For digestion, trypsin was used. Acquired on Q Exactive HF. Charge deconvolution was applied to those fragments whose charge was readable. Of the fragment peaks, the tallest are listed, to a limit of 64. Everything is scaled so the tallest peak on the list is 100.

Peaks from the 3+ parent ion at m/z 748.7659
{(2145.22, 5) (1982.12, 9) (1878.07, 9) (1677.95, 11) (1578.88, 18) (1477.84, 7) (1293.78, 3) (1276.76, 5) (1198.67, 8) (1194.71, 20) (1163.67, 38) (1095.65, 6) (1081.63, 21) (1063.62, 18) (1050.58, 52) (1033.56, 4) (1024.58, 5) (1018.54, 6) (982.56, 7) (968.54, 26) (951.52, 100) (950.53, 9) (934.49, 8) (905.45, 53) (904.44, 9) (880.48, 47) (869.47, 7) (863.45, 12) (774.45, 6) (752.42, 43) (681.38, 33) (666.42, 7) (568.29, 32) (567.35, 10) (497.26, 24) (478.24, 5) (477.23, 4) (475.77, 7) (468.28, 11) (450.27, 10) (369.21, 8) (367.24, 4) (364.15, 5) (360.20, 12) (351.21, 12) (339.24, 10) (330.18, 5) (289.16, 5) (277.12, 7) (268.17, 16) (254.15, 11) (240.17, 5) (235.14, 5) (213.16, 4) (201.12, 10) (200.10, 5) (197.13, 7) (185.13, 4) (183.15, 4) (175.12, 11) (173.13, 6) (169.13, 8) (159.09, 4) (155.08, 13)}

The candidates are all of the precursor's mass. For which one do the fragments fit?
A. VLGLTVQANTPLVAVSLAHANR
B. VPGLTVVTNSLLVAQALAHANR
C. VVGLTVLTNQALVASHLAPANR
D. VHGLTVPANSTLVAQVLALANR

Option B, VPGLTVVTNSLLVAQALAHANR. Matching the b and y ions to the spectrum gives 8 for A, 28 for B, 4 for C and 4 for D.

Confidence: 0.99
Assignments:
ion	m/z
internal PG	155.08
a2	169.13
internal TV-CO	173.13
y1	175.12
internal AL	185.13
b2	197.13
internal AQ	200.10
internal TV	201.12
internal LV	213.16
b3	254.15
internal PGL	268.17
y2	289.16
a4	339.24
y3	360.20
b4	367.24
internal PGLT	369.21
b5-H2O	450.27
b5	468.28
y4	497.26
b6	567.35
y5	568.29
b7	666.42
y6	681.38
y7	752.42
y8-NH3	863.45
y8	880.48
y9-NH3	934.49
b10-H2O	950.53
y9	951.52
b10	968.54
y20++	1024.58
y10-NH3	1033.56
y10	1050.58
b11-H2O	1063.62
b11	1081.63
y11	1163.67
b12	1194.71
y12	1276.76
b13	1293.78
y14	1477.84
y15	1578.88
y16	1677.95
y18	1878.07
y21	2145.22